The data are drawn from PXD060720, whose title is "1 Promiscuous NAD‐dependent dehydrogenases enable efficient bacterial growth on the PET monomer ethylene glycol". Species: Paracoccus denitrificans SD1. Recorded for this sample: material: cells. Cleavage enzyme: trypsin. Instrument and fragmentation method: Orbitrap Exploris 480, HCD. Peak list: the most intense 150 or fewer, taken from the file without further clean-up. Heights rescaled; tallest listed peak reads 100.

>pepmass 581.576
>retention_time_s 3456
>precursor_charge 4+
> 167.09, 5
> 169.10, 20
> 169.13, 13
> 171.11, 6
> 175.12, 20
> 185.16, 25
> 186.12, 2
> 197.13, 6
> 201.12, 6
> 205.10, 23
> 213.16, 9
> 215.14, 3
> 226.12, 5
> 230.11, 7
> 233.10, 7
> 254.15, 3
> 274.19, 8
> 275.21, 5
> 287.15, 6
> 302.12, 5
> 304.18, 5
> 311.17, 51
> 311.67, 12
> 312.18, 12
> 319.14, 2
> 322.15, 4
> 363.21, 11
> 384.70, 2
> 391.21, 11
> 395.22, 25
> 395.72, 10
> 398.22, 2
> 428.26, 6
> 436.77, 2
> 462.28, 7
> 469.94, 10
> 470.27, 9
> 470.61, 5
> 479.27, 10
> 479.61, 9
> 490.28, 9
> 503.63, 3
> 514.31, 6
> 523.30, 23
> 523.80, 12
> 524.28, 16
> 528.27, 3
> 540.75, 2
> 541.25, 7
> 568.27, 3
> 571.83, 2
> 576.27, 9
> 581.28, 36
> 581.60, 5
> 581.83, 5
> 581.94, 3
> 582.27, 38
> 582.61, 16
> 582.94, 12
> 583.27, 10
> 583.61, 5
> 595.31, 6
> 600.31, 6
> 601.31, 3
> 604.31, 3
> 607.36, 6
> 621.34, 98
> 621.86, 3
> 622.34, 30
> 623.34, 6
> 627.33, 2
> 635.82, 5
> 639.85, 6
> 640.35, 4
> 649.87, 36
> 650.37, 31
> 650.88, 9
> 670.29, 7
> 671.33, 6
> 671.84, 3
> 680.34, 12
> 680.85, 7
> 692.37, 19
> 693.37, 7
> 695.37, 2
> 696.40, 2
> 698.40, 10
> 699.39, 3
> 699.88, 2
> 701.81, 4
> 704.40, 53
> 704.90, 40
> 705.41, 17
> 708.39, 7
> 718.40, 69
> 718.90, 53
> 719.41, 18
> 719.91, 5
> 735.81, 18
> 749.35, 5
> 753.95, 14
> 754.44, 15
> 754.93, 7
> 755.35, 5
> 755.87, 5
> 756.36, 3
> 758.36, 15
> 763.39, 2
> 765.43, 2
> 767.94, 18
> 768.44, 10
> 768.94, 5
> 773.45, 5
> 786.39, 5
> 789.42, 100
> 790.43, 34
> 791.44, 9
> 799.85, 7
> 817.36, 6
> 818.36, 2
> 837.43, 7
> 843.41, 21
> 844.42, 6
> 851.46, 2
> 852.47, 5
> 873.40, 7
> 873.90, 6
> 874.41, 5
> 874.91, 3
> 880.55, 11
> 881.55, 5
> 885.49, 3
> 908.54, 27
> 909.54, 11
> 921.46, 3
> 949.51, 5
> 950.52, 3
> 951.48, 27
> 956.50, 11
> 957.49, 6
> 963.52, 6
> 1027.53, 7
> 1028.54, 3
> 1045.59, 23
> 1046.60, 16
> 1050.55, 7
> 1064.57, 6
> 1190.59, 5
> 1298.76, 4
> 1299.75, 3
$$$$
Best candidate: FRPIPSPIHPVGHVPAPSVYR, probability 0.99
Mods: none | Matched intensity: 53% | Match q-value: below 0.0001 | From protein: Glutathione import ATP-binding protein GsiA (Pden_0609, A1AZM7) | Organism: Paracoccus denitrificans | Neutral mass: 2322.275 Da | Order not shown by the fragments: F1-R2, P3-I4, P5-S6, V11-G12, S18-Y20
Labelled peaks:
- y1, 175.12
- y4, 524.28
- y5, 621.34
- y5(2+), 311.17
- y6, 692.37
- y7, 789.42
- y7(2+), 395.22
- y12(2+), 639.85
- b2, 304.18
- b4, 514.31
- b6, 698.40
- b7(2+), 398.22
- b8, 908.54
- b9, 1045.59
- b9(2+), 523.30
- b10(2+), 571.83
- b12(2+), 649.87
- b13(2+), 718.40
- b13(3+), 479.27
- b14(2+), 767.94
- y5-NH3, 604.31
- y10-H2O, 1064.57
- b2-NH3, 287.15
- a8, 880.55
- internal PA, 169.10
- internal PV-CO, 169.13
- internal PV, 197.13
- internal PVG, 254.15
- internal HPVG, 391.21
- internal PVGHV, 490.28
- y5(2+)+i, 311.67
- y7(2+)+i, 395.72
- b13(3+)+i, 479.61
- b9(2+)+i, 523.80
- y5+i, 622.34
- y12(2+)+i, 640.35
- b12(2+)+i, 650.37
- b12(2+)+2i, 650.88
- y6+i, 693.37
- b13(2+)+i, 718.90
- b13(2+)+2i, 719.41
- b13(2+)+3i, 719.91
- b14(2+)+i, 768.44
- y7+i, 790.43
- y7+2i, 791.44
- a8+i, 881.55
- b8+i, 909.54
- b9+i, 1046.60